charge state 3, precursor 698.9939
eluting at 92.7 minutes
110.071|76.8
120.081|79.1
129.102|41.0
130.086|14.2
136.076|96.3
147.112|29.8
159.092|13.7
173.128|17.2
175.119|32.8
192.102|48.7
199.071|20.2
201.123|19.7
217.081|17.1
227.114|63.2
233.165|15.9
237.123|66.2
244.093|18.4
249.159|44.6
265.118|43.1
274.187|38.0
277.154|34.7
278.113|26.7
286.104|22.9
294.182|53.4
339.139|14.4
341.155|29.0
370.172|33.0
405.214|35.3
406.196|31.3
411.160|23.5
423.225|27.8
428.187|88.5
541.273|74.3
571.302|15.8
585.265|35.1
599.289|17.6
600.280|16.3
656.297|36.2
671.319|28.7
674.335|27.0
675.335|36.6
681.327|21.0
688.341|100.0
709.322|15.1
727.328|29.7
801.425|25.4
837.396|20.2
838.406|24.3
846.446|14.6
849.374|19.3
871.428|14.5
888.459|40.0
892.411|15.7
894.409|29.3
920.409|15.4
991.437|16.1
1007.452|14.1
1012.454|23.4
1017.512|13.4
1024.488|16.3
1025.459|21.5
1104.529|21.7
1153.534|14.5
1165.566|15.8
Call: YTPSGQSGAAASESLFISNHA - 99%
Modified residues: none
Chemical formula: C90H135N25O33
Monoisotopic mass: 2093.9654 Da
Intensity explained: 52%
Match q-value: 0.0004
Protein: Fructose-bisphosphate aldolase A (Aldoa, P05064)
Position in protein: 343-363
Ions assigned: 110.071: imm H | 120.081: imm F | 136.076: imm Y | 173.128: int. SL-CO | 199.071: int. SE-H2O | 201.123: int. SL | 217.081: int. SE | 227.114: y2 | 237.123: a2 | 265.118: b2 | 339.139: int. SNH | 341.155: y3 | 370.172: int. PSGQ | 411.160: y4-NH3 | 428.187: y4 | 541.273: y5 | 671.319: y6-NH3 | 688.341: y6 | 801.425: y7 | 849.374: b9 | 871.428: y8-NH3 | 888.459: y8 | 892.411: a10 | 920.409: b10 | 991.437: b11 | 1017.512: y9 | 1104.529: y10

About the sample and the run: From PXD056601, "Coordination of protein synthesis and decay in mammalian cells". The sample analysed here came from Mus musculus. Protein digestion was performed with trypsin. Mass spectrometer Orbitrap Exploris 480, fragmentation HCD.